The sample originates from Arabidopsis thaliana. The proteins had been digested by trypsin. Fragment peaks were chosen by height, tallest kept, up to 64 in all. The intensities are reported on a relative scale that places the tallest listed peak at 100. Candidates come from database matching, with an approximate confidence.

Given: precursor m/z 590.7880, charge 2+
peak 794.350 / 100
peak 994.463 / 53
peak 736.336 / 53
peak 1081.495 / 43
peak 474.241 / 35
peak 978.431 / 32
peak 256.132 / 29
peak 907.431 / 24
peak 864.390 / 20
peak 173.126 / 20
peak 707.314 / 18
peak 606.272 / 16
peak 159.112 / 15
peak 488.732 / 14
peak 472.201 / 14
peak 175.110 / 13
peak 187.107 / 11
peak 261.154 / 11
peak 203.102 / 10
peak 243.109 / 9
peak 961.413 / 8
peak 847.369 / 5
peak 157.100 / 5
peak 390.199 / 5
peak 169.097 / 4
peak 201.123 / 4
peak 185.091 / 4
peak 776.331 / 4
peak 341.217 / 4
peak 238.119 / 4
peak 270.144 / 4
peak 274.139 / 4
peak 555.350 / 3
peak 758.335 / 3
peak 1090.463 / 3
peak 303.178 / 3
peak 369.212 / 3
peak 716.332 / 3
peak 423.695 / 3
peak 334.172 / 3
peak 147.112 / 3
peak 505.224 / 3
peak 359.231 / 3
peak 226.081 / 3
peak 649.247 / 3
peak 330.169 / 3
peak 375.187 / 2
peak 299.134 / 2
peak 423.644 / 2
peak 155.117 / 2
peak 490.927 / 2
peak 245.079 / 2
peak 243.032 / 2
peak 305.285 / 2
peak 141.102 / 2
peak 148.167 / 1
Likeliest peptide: VSSISTTDENK (prob. 0.99)
Mods: none
Elemental formula: C47H81N13O22
Precursor mass error: -0.4 ppm
Explained intensity: 61%
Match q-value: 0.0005
Precursor neutral mass: 1179.561 Da
Residues whose order the peaks leave open: none
Marked peaks: 147.112 = y1 | 261.154 = y2 | 390.199 = y3 | 505.224 = y4 | 606.272 = y5 | 707.314 = y6 | 794.350 = y7 | 907.431 = y8 | 994.463 = y9 | 1081.495 = y10 | 187.107 = b2 | 274.139 = b3 | 776.331 = y7-H2O | 488.732 = y9-H2O^2 | 169.097 = b2-H2O | 256.132 = b3-H2O | 369.212 = b4-H2O | 159.112 = a2 | 173.126 = int(SI-CO) | 185.091 = int(TT-H2O) | 201.123 = int(SI) | 203.102 = int(TT) | 375.187 = int(SSIS)